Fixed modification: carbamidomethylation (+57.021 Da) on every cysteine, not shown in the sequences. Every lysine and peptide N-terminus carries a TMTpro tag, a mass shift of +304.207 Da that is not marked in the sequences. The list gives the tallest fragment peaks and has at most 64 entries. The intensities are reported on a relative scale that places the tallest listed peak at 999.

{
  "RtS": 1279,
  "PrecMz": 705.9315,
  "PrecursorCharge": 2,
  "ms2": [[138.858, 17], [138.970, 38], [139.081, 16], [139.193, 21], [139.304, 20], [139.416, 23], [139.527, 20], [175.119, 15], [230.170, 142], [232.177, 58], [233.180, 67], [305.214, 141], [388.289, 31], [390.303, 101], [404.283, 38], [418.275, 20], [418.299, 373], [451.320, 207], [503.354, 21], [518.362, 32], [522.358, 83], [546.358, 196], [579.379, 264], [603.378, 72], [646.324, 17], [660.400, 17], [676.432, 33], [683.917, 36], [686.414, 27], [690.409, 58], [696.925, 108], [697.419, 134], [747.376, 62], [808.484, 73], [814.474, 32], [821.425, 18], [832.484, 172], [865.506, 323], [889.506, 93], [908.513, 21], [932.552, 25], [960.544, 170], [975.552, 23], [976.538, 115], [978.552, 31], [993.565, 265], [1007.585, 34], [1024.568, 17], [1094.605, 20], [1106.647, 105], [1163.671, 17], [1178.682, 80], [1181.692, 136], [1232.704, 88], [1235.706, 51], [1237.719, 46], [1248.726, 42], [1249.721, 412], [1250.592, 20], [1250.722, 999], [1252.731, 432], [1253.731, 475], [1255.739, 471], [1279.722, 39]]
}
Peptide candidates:
#1 LQGTQGAK (98%)
Error: -0.2 ppm; Explained intensity: 42%; Bond coverage: 6 of 7; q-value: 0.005; Protein's organism: Mus musculus; Residues the ladder does not order: T4-Q5
Peaks accounted for:
  305.214 whole tag
  390.303 a1
  418.299 b1
  451.320 y1
  518.362 a2
  522.358 y2
  546.358 b2
  579.379 y3
  603.378 b3
  686.414 b4-H2O
  690.409 y4-NH3
  696.925 p-H2O^2+
  697.419 p-NH3^2+
  808.484 y5
  814.474 b5-H2O
  832.484 b5
  865.506 y6
  889.506 b6
  932.552 a7
  960.544 b7
  975.552 y7-H2O
  976.538 y7-NH3
  993.565 y7

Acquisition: Sample species: Mus musculus. Sample details: extract: streptavidin-enriched biotinylated proteins; fraction: fraction 8. The proteins were cleaved with trypsin. Which fragmentation method? HCD.